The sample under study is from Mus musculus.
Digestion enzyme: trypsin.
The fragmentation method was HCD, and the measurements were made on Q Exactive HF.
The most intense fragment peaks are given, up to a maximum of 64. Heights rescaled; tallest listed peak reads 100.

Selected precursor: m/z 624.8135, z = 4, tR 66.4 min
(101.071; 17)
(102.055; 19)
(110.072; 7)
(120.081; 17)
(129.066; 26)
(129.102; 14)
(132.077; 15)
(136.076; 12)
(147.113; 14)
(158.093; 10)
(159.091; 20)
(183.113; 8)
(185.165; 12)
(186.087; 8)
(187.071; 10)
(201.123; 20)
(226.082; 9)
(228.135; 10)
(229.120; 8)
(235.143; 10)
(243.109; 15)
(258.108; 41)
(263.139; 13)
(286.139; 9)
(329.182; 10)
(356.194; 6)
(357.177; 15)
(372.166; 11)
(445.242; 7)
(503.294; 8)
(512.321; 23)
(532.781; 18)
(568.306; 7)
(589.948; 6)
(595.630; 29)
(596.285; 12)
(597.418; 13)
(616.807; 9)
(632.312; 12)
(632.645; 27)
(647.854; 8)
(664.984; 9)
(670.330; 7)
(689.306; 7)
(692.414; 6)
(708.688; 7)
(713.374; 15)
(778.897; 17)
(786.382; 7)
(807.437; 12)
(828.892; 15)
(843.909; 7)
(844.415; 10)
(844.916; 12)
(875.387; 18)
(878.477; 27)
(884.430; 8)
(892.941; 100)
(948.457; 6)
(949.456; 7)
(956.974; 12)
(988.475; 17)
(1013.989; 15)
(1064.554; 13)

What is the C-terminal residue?
K (lysine).

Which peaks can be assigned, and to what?
y15^2 at 892.941, b3 at 258.108, y15^3 at 595.630, b2 at 129.066, int(EV-28) at 201.123, imm(E) at 102.055, a2 at 101.071, b18-18^2 at 988.475, y13^2 at 778.897, int(NQ) at 243.109, y17^2 at 1013.989, y12^2 at 713.374, b4 at 357.177, y1-18 at 129.102, y1 at 147.113, y16^2 at 956.974, y14^2 M+1 at 844.916, y14^2 at 844.415, int(GE) at 187.071, int(IN) at 228.135, a4 at 329.182, int(GEV) at 286.139, y11^2 at 647.854, int(EV) at 229.120, y4 at 503.294, y15-17^2 at 884.430, imm(H) at 110.072, y9-17^2 at 568.306, int(INQ) at 356.194, y16-17^2 at 948.457

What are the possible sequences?
AGEVINQPMMMAARQLHDEARK (near certain, 99%)
Probably co-isolated: NAWADIERFK [z=2] - b2 at 186.087, b3 at 372.166, y5 at 692.414, y6 at 807.437, y7 at 878.477, y8 at 1064.554